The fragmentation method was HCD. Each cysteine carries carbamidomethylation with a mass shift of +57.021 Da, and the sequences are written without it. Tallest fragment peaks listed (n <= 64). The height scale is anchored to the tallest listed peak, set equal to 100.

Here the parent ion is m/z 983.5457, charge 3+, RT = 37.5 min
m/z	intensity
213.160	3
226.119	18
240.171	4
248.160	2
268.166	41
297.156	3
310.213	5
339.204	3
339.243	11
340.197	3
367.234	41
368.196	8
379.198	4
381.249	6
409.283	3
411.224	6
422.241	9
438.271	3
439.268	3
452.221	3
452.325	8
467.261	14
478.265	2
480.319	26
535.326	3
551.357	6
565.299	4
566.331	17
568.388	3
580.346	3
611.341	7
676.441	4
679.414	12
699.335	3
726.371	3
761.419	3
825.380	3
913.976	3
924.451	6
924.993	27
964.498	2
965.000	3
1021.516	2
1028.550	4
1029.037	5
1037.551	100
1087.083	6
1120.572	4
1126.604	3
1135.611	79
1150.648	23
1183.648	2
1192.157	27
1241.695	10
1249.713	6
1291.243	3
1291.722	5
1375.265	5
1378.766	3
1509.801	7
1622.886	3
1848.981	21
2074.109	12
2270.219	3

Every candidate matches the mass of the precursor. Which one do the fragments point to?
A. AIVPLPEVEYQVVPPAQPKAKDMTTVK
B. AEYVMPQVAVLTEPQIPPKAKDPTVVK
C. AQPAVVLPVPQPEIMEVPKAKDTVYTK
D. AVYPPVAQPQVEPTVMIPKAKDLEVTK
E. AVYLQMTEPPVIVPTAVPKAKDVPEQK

C - AQPAVVLPVPQPEIMEVPKAKDTVYTK. Count the b and y ions that match: 1 for A, 0 for B, 24 for C, 2 for D and 0 for E.

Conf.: secure
Matched peaks: internal VL 213.160; internal QP 226.119; y2 248.160; internal PAV 268.166; b3 297.156; internal VLP 310.213; a4 340.197; internal PAVV 367.234; b4 368.196; internal VVLP 409.283; y3 411.224; internal PVPQ 422.241; a5 439.268; b5 467.261; internal PAVVL 480.319; internal PQPEI 565.299; b6 566.331; y5 611.341; b7 679.414; internal PEIMEV 699.335; y6 726.371; y16++ 924.993; y18-H2O++ 1028.550; y18-NH3++ 1029.037; y18++ 1037.551; y19++ 1087.083; y20-H2O++ 1126.604; y20++ 1135.611; y10 1150.648; y21-NH3++ 1183.648; y21++ 1192.157; y22++ 1241.695; y11 1249.713; y25++ 1375.265; y12 1378.766; y13 1509.801; y14 1622.886; y16 1848.981; y18 2074.109; y20 2270.219